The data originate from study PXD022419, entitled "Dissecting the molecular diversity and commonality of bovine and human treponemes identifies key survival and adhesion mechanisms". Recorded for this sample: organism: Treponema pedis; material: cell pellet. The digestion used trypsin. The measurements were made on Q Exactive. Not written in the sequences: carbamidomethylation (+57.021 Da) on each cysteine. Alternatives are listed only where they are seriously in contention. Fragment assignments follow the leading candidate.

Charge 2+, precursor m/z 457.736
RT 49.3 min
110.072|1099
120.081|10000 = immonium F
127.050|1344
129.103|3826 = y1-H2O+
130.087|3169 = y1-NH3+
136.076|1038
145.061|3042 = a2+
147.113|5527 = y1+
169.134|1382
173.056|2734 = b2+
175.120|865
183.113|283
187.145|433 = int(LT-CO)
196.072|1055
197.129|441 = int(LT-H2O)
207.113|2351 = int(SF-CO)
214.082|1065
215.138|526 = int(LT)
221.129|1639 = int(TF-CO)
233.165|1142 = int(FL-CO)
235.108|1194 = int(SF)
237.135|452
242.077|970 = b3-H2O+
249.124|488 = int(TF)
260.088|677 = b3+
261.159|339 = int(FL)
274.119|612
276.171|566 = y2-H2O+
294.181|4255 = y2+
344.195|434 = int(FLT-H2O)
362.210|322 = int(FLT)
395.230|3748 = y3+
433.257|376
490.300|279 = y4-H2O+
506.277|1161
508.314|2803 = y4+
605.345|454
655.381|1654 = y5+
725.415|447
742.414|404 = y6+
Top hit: DGSFLTFK (99%)
Elemental formula: C43H63N9O13
Theoretical neutral mass: 913.4545 Da
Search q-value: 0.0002
Order not fixed by the main ion series: D1-G2